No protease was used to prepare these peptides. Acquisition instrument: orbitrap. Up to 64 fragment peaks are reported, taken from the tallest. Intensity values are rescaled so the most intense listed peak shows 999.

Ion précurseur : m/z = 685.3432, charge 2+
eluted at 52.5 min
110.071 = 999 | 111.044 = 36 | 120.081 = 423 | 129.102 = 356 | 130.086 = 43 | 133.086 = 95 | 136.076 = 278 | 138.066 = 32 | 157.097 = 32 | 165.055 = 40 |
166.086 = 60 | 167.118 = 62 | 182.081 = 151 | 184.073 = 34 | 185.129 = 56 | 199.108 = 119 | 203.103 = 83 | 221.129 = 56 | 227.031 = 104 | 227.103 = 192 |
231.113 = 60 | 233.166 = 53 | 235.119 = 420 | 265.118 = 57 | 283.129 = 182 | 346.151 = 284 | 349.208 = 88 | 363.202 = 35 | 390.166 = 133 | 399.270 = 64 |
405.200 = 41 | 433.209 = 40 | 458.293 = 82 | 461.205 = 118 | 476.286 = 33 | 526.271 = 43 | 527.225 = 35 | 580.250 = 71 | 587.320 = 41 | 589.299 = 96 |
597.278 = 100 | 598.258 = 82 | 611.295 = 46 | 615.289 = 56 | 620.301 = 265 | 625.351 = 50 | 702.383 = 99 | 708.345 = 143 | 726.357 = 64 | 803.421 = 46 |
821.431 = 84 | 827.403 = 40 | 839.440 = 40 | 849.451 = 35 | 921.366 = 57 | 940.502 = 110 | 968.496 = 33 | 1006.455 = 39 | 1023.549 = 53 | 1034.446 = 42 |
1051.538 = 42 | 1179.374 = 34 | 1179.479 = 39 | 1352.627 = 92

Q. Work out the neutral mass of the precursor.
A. In daltons, 1368.672, from (m/z − 1.00728) × 2.

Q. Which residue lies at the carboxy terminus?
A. Tyrosine, symbol Y.

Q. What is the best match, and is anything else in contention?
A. HPEYAKIFTTY (secure, 99%)

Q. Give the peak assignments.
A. 110.071 (immonium H); 120.081 (immonium F); 136.076 (immonium Y); 182.081 (y1); 199.108 (internal-PE-CO); 203.103 (internal-TT); 227.103 (internal-PE); 235.119 (b2); 265.118 (y2-H2O); 283.129 (y2); 346.151 (b3-H2O); 363.202 (internal-YAK); 390.166 (internal-PEY); 461.205 (internal-PEYA); 476.286 (internal-YAKI); 527.225 (b4); 580.250 (b5-H2O); 589.299 (internal-PEYAK); 598.258 (b5); 702.383 (internal-PEYAKI); 708.345 (b6-H2O); 726.357 (b6); 821.431 (b7-H2O); 839.440 (b7); 968.496 (b8-H2O)

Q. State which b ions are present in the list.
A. b2, b4, b5, b6 and b7.

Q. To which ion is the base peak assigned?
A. Ion immonium H is the peak at m/z 110.071: the immonium ion of histidine.

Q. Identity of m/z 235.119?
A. That peak, m/z 235.119, is b2: the first 2 residues (HP), charge 1+.

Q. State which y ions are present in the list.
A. y1 and y2.